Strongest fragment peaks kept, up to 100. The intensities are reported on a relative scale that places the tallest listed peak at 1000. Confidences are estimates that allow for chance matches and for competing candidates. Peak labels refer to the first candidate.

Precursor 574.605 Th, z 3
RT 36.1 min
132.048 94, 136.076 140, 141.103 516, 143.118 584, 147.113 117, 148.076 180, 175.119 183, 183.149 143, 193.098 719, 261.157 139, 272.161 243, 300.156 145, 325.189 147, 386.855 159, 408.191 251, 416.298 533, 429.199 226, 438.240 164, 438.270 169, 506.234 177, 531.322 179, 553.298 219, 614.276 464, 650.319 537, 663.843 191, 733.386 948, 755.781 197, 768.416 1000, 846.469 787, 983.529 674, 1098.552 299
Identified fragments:
143.118: a1
650.319: y5
614.276: b6
408.191: y3
272.161: a2
429.199: b3
300.156: b2
261.157: y2
147.113: y1
Shortlist:
#1 (cam)-LEEAGGATSAQIEM(ox)NK - 40%

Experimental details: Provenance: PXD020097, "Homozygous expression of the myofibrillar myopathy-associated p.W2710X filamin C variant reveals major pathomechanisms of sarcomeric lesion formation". This sample is of Mus musculus origin. Conditions of this sample: material: soleus muscle fiber sarcoplasm, laser-microdissected; extract: tryptic digest. The digesting enzyme was trypsin. Instrument: Q Exactive.